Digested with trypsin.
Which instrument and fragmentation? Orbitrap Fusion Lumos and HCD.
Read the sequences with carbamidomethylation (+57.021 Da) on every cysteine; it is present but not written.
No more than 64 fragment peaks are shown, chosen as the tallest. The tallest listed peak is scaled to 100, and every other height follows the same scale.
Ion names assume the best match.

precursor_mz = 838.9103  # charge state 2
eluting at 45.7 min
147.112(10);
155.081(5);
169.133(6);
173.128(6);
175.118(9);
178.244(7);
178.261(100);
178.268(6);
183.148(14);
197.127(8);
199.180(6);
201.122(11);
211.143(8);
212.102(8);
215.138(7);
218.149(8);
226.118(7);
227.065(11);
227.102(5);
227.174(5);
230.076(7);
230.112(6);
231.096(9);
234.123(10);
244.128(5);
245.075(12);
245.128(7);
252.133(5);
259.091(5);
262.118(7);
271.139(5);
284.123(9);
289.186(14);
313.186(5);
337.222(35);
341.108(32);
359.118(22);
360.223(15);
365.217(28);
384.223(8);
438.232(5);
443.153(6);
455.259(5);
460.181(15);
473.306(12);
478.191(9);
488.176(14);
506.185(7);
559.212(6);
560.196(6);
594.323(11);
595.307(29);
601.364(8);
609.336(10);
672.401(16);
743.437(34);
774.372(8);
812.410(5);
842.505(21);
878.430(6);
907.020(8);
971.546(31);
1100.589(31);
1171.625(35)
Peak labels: {"y1 +K": 147.112, "y2 +A": 218.149, "y3 +A": 289.186, "y4 +A": 360.223, "y5 +L": 473.306, "y6 +Q": 601.364, "y7 +A": 672.401, "y8 +A": 743.437, "y9 +V": 842.505, "y10 +E": 971.546, "y11 +E": 1100.589, "y12 +A": 1171.625, "b2 +ED": 245.075, "b3 +N": 359.118, "b4 +F": 506.185, "y2-NH3": 201.122, "b2-H2O": 227.065, "b3-H2O": 341.108, "b4-H2O": 488.176, "b5-H2O": 559.212, "b5-NH3": 560.196, "a4": 478.191, "int DN": 230.076, "int EE-CO": 231.096, "int NF-CO": 234.123, "int EE": 259.091, "int NF": 262.118, "int AAQ": 271.139, "int AQL": 313.186, "int AAQL": 384.223}
Interpretation: EDNFAEEVAAQLAAAK - 99%
Elemental formula: C72H113N19O27
Monoisotopic mass: 1675.8053 Da
Precursor error: +0.4 ppm
Matched intensity: 51%
Bonds covered: 14 of 15
Stretches of unproven order: E1-D2